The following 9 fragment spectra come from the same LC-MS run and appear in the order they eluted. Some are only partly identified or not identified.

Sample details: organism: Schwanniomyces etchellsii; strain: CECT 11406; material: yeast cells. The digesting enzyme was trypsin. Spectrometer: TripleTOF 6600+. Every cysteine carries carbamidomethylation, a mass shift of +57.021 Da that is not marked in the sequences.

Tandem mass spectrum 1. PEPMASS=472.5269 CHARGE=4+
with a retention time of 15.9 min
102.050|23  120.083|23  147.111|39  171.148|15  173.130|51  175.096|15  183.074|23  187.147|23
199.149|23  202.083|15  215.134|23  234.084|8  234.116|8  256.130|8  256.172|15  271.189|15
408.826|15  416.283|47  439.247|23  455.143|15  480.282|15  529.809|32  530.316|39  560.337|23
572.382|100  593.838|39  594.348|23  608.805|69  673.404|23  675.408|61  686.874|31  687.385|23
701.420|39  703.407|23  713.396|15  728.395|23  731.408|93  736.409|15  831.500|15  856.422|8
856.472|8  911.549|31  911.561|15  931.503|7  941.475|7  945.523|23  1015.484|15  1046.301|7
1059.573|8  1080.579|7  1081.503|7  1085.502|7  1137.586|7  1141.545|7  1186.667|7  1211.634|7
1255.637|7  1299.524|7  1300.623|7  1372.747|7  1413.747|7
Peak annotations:
| m/z | ion |
|---|---|
| 147.111 | y(1) |
| 416.283 | y(4) |
| 572.382 | y(6) |
| 701.420 | y(7) |
| 911.549 | b(7) |
| 529.809 | b(8)^2 |
| 1186.667 | b(9) |
| 593.838 | b(9)^2 |
| 439.247 | b(10)^3 |
| 1372.747 | b(11) |
| 686.874 | b(11)^2 |
| 736.409 | b(12)^2 |
| 120.083 | imm F |
Potential peptides:
1. KKIHQYLFQEGVVVAK: 90%

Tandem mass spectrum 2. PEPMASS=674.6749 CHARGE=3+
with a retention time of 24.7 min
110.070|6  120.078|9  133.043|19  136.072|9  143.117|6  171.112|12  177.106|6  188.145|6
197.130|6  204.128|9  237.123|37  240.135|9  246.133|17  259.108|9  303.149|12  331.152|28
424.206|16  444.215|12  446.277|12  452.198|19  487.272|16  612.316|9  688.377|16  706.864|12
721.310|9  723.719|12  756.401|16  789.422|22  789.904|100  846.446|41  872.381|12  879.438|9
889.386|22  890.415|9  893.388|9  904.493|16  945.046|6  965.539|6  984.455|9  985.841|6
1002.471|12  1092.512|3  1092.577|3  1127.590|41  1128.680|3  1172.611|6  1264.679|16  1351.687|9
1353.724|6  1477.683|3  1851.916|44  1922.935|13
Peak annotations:
| m/z | ion |
|---|---|
| 446.277 | y(4) |
| 1127.590 | y(10) |
| 1264.679 | y(11) |
| 789.904 | y(14)^2 |
| 846.446 | y(15)^2 |
| 1851.916 | y(16) |
| 1922.935 | y(17) |
| 171.112 | b(2) |
| 143.117 | a(2) |
| 303.149 | a(3) |
| 110.070 | imm H |
| 133.043 | imm C(cam) |
Potential peptides:
1. VACIGAWHPANVNWTVAR: 90%

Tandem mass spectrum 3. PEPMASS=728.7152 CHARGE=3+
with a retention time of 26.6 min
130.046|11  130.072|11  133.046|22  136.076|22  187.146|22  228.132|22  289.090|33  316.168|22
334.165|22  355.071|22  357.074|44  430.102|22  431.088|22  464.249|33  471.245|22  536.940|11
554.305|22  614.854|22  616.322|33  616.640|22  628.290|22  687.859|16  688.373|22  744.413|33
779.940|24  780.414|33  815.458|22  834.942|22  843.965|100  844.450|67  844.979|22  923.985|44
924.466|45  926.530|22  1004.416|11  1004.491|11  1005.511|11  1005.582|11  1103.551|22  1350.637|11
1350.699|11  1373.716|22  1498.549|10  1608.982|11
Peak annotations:
| m/z | ion |
|---|---|
| 1103.551 | y(9) |
| 687.859 | y(12)^2 |
| 744.413 | y(13)^2 |
| 779.940 | y(14)^2 |
| 815.458 | y(15)^2 |
| 843.965 | y(16)^2 |
| 923.985 | y(17)^2 |
| 616.322 | y(17)^3 |
| 130.072 | y(2)-NH3^2 |
| 834.942 | y(16)-H2O^2 |
| 133.046 | imm C(cam) |
Potential peptides:
1. [Gln->pyro-Glu]-QLLCGAAIGTIDADKERLEK: 90%

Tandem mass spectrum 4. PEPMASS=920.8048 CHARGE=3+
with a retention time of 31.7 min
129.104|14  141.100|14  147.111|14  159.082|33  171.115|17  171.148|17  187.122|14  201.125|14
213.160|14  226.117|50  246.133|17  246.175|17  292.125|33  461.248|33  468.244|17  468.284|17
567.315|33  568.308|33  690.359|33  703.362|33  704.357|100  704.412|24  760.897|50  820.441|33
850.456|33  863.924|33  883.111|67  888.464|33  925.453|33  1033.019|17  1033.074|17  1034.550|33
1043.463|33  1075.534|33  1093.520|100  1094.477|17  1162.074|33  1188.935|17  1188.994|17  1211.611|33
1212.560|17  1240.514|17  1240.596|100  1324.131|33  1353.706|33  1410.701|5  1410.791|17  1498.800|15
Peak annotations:
| m/z | ion |
|---|---|
| 147.111 | y(1) |
| 703.362 | y(6) |
| 850.456 | y(7) |
| 461.248 | y(8)^2 |
| 1093.520 | y(10) |
| 1240.596 | y(11) |
| 1353.706 | y(12) |
| 1162.074 | y(20)^2 |
| 1211.611 | y(21)^2 |
| 883.111 | y(23)^3 |
| 704.357 | b(12)^2 |
| 760.897 | b(13)^2 |
| 129.104 | y(1)-H2O |
| 201.125 | y(2)-NH3 |
| 1075.534 | y(10)-H2O |
| 226.117 | internal PQ |
Potential peptides:
1. LPQVPRPNMTICIFGDAFDVDRAK: 90%

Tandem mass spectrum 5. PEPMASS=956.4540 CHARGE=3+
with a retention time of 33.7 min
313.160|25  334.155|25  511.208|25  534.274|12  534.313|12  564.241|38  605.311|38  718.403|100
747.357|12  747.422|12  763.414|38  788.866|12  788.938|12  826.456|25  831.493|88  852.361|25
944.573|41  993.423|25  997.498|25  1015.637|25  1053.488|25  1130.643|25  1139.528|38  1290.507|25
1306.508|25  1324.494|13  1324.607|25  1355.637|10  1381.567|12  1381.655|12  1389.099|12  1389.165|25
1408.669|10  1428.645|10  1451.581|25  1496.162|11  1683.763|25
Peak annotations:
| m/z | ion |
|---|---|
| 718.403 | y(8) |
| 831.493 | y(9) |
| 944.573 | y(10) |
| 1130.643 | y(12) |
| 334.155 | b(2) |
| 564.241 | b(4) |
| 993.423 | b(7) |
| 1324.494 | b(10) |
| 763.414 | y(16)-H2O^2 |
| 1306.508 | b(10)-H2O |
Potential peptides:
1. FWTEWNEDSEPNTTDAIIIATGASAK: 90%

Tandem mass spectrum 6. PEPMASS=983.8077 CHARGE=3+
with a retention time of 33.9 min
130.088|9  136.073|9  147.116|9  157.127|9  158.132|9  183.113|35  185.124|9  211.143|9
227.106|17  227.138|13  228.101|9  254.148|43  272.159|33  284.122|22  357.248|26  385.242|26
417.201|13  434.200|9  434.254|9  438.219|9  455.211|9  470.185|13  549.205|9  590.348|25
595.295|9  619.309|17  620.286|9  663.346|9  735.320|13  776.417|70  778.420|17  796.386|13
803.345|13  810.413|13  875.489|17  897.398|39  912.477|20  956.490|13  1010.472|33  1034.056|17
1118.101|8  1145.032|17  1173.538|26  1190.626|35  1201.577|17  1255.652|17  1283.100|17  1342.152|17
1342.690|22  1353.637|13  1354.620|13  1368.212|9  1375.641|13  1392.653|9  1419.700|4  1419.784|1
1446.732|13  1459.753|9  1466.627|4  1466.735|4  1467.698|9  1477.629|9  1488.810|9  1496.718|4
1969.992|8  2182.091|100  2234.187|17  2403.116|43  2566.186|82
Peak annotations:
| m/z | ion |
|---|---|
| 147.116 | y(1) |
| 619.309 | y(5) |
| 897.398 | y(7) |
| 1010.472 | y(8) |
| 1353.637 | y(11) |
| 1466.735 | y(12) |
| 1201.577 | y(21)^2 |
| 1283.100 | y(22)^2 |
| 272.159 | b(3) |
| 385.242 | b(4) |
| 130.088 | y(1)-NH3 |
| 183.113 | b(2)-H2O |
| 254.148 | b(3)-H2O |
| 136.073 | imm Y |
Potential peptides:
1. LSAIYGGTYMLDTPIDEVIYDDDNKK: 90%

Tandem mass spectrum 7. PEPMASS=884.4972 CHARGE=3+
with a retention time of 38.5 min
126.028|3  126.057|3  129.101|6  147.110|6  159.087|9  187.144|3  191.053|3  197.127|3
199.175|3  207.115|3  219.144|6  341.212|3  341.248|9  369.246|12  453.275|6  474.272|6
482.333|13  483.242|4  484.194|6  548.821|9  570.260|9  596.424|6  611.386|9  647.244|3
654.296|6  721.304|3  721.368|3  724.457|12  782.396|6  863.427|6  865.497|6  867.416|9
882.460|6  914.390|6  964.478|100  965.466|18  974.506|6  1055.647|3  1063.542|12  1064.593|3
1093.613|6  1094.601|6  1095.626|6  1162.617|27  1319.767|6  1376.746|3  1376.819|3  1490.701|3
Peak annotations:
| m/z | ion |
|---|---|
| 147.110 | y(1) |
| 867.416 | y(7) |
| 964.478 | y(8) |
| 1063.542 | y(9) |
| 1162.617 | y(10) |
| 369.246 | b(4) |
| 482.333 | b(5) |
| 724.457 | b(7) |
| 1319.767 | b(13) |
| 129.101 | y(1)-H2O |
| 197.127 | internal VP |
Potential peptides:
1. IAAILLEPIQGEAGIVVPPPDYFTK: 90%

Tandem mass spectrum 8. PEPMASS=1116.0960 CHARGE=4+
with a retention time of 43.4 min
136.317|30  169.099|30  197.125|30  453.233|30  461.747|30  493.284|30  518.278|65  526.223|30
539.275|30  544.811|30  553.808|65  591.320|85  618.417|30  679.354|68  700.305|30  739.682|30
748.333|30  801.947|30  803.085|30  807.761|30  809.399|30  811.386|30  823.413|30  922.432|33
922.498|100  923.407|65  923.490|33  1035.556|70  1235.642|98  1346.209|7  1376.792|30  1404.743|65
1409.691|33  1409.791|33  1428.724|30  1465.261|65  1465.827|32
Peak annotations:
| m/z | ion |
|---|---|
| 1376.792 | y(13) |
| 801.947 | y(15)^2 |
| 591.320 | b(5) |
| 809.399 | b(7) |
| 922.498 | b(8) |
| 461.747 | b(8)^2 |
| 1035.556 | b(9) |
| 518.278 | b(9)^2 |
| 553.808 | b(10)^2 |
| 1235.642 | b(11) |
| 453.233 | b(8)-NH3^2 |
| 169.099 | internal PA |
Potential peptides:
1. RVTYASMLLAEPAIQEPVFLVEIQCPENAIGGIYSVLNKK: 60%

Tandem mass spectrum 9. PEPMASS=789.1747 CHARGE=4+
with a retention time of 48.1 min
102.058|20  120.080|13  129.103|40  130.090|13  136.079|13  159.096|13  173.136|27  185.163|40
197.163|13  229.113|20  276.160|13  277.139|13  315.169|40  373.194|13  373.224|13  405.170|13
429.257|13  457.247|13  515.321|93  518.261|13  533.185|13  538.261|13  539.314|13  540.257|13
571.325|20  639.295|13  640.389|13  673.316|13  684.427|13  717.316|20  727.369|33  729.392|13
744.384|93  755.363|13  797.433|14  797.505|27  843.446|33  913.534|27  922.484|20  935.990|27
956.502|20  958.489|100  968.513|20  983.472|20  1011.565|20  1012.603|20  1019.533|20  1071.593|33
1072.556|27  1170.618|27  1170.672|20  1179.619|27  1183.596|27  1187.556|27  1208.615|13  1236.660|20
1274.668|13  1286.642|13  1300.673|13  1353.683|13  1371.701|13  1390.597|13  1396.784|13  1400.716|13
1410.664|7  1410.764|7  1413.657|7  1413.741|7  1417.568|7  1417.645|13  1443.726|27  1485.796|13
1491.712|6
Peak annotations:
| m/z | ion |
|---|---|
| 515.321 | y(5) |
| 744.384 | y(7) |
| 843.446 | y(8) |
| 958.489 | y(9) |
| 1170.618 | y(11) |
| 1396.784 | y(13) |
| 571.325 | b(6) |
| 797.505 | b(8) |
| 1443.726 | b(14) |
| 935.990 | b(17)^2 |
| 129.103 | y(1)-H2O |
| 727.369 | y(7)-NH3 |
| 1019.533 | y(18)-H2O^2 |
| 185.163 | a(2) |
| 429.257 | internal MALL |
Potential peptides:
1. VLGVMALLDEGETDWKIIVIDVNDPLASK: 90%